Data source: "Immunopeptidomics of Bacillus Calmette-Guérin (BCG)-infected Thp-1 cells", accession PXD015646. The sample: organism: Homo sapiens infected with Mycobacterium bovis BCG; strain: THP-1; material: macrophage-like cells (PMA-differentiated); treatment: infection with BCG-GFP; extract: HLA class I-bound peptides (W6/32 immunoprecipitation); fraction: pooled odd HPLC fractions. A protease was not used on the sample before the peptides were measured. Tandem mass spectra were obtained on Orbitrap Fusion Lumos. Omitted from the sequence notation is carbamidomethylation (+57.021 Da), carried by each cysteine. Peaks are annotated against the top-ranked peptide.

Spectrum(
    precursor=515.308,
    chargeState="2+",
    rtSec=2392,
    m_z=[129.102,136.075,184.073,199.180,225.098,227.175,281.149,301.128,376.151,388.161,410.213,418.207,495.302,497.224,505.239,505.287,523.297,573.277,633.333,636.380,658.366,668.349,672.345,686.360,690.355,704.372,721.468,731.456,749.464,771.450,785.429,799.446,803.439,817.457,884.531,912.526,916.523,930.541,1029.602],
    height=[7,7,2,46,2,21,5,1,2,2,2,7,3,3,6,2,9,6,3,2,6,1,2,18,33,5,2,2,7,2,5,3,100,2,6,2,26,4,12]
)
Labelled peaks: y2 at 281.149, y3 at 418.207, y4 at 505.239, y5 at 633.333, y6 at 690.355, y7 at 803.439, y8 at 916.523, b2 at 227.175, b7 at 749.464, b8 at 912.526, y6-H2O at 672.345, y7-H2O at 785.429, b7-H2O at 731.456, a2 at 199.180, a7 at 721.468, a8 at 884.531, p at 1029.602, SH internal at 225.098, HY internal at 301.128, SHY internal at 388.161, GKSH internal at 410.213, Y immonium at 136.075
Sequence: IILGKSHYV
Est. probability: 0.99
Mods: none | Monoisotopic mass: 1028.6019 Da | Share of listed intensity explained: 79% | Cleavages seen: 8 of 8 | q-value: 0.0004 | Source protein: 26S proteasome non-ATPase regulatory subunit 2 (PSMD2, Q13200) | Residues: 809-817 | Order not shown by the fragments: none